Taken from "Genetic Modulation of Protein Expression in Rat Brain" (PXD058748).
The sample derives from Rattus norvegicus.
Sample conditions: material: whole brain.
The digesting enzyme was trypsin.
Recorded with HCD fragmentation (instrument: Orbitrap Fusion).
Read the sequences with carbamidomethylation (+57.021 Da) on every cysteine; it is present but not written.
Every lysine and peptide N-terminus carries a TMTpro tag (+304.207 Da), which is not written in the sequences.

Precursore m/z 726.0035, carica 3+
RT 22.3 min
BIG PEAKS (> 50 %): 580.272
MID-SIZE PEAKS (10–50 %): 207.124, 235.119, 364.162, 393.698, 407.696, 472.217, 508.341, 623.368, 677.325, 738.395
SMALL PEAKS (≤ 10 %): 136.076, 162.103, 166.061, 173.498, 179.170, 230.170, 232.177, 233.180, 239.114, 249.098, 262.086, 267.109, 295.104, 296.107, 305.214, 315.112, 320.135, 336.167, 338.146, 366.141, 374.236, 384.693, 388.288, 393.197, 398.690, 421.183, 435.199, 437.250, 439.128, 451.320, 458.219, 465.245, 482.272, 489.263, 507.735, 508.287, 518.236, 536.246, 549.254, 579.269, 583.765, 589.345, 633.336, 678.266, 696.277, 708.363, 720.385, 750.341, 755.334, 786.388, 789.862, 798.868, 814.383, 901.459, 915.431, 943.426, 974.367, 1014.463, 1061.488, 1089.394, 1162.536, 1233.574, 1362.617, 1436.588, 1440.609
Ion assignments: 451.320 = y1, 508.341 = y2, 623.368 = y3, 738.395 = y4, 901.459 = y5, 1061.488 = y6, 1162.536 = y7, 1233.574 = y8, 1362.617 = y9, 750.341 = y10^2, 798.868 = y11^2, 465.245 = b1, 580.272 = b2, 677.325 = b3, 814.383 = b4, 407.696 = b4^2, 943.426 = b5, 472.217 = b5^2, 1014.463 = b6, 507.735 = b6^2, 720.385 = y4-H2O, 789.862 = y11-H2O^2, 398.690 = b4-H2O^2, 549.254 = b7-H2O^2, 437.250 = a1, 786.388 = a4, 915.431 = a5, 207.124 = internal PH-CO, 235.119 = internal PH, 239.114 = internal HE-CO, 249.098 = internal HE-H2O, 262.086 = internal TC, 267.109 = internal HE, 320.135 = internal HEA-H2O, 338.146 = internal HEA, 364.162 = internal PHE, 435.199 = internal PHEA, 439.128 = internal CYD, 536.246 = internal PHEAT, 696.277 = internal PHEATC, 136.076 = imm Y, 305.214 = intact tag
Top hit: CDPHEATCYDDGK (secure, 99%)
Theoretical neutral mass: 2174.9858 Da | Error: +1.3 ppm | Backbone bonds with an ion: 12 of 12 | From protein: Fibronectin (Fn1, P04937) | Species: Rattus norvegicus | Precursor neutral mass: 2174.989 Da